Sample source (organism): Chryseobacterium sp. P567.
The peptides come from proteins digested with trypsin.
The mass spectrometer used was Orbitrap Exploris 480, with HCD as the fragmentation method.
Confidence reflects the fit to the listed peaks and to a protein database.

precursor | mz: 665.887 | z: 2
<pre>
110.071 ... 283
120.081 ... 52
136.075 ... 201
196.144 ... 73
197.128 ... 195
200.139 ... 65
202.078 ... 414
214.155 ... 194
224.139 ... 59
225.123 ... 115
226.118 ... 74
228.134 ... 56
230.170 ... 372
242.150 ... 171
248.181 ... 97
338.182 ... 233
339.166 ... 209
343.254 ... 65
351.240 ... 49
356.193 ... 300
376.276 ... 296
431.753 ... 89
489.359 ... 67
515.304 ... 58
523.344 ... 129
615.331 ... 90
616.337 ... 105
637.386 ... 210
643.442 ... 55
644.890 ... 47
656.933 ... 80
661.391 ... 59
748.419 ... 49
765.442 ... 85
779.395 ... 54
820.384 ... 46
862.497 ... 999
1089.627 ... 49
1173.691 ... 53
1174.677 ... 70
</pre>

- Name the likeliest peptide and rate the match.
  QINIPQNFK[+229.1629]
How sure: high, 99%
Could also be: -

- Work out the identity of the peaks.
  y_1 = 376.276 | y_2 = 523.344 | y_3 = 637.386 | y_4 = 765.442 | y_5 = 862.497 | y_5++ = 431.753 | y_7 = 1089.627 | b_2 = 242.150 | b_3 = 356.193 | y_4-NH3 = 748.419 | b_2-H2O = 224.139 | b_2-NH3 = 225.123 | b_3-H2O = 338.182 | b_3-NH3 = 339.166 | a_2 = 214.155 | IN-CO internal = 200.139 | PQ internal = 226.118 | IN internal = 228.134 | Imm-F = 120.081 | cleaved tag = 230.170

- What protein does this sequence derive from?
  PspC domain-containing protein (EG352_09200, A0AAD0YTD3, Chryseobacterium indologenes), residues 371 to 379.

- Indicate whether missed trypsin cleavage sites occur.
  None.

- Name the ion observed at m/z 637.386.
  m/z 637.386 is assigned as y_3, that is, the last 3 residues (NFK), charge 1+.